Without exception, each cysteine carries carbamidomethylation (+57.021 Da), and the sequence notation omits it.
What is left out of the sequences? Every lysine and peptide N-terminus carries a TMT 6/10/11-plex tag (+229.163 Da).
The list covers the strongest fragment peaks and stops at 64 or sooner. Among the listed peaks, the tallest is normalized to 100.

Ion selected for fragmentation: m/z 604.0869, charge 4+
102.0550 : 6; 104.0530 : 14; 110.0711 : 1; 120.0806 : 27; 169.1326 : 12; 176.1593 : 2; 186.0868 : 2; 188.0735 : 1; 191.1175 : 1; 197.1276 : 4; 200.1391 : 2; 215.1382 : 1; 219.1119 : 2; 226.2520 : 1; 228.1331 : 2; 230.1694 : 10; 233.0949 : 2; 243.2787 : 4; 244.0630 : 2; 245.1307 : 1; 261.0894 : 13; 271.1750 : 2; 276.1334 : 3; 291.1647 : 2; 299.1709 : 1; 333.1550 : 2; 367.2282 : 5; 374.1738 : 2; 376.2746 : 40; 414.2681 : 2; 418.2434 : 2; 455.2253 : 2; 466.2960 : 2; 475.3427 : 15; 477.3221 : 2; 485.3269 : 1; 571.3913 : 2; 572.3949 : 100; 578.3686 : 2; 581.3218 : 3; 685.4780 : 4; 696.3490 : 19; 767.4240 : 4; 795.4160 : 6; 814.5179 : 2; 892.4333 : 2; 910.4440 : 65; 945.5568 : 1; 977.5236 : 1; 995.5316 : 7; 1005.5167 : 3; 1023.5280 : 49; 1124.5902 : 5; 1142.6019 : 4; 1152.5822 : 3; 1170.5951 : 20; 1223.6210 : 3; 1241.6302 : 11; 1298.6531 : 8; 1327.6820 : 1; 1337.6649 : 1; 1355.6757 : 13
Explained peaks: {"376.2746": "y1", "475.3427": "y2", "572.3949": "y3", "685.4780": "y4", "814.5179": "y5", "945.5568": "y6", "367.2282": "b1", "466.2960": "b2", "581.3218": "b3", "291.1647": "b3++", "696.3490": "b4", "795.4160": "b5", "910.4440": "b6", "1023.5280": "b7", "1170.5951": "b8", "1241.6302": "b9", "1298.6531": "b10", "1355.6757": "b11", "892.4333": "b6-H2O", "1005.5167": "b7-H2O", "1152.5822": "b8-H2O", "1223.6210": "b9-H2O", "1337.6649": "b11-H2O", "767.4240": "a5", "995.5316": "a7", "1142.6019": "a8", "1327.6820": "a11", "169.1326": "PV-CO internal", "186.0868": "AGG internal", "191.1175": "FA-CO internal", "197.1276": "PV internal", "219.1119": "FA internal", "228.1331": "GGI internal", "233.0949": "ME-CO internal", "245.1307": "IM internal", "261.0894": "ME internal", "276.1334": "FAG internal", "299.1709": "AGGI internal", "333.1550": "FAGG internal", "374.1738": "IME internal", "102.0550": "E immonium", "104.0530": "M immonium", "110.0711": "H immonium", "120.0806": "F immonium", "230.1694": "tag ion"}
Candidate: HVDDVDLFAGGIMEIPVK, very high, 99%
Formula: C104[13C]8H179N23[15N]2O31S | Calculated monoisotopic mass: 2412.3129 Da | Precursor error: +2.3 ppm | Protein: Uncharacterized protein (NEMVEDRAFT_v1g142064, A7T1P5) | Position in protein: 447-464 | Taxon: Nematostella vectensis

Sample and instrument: The sample derives from Nematostella vectensis. Sample conditions: material: decellularized mesoglea (extracellular matrix). Proteolysis: trypsin. Tandem mass spectra were obtained on Q Exactive.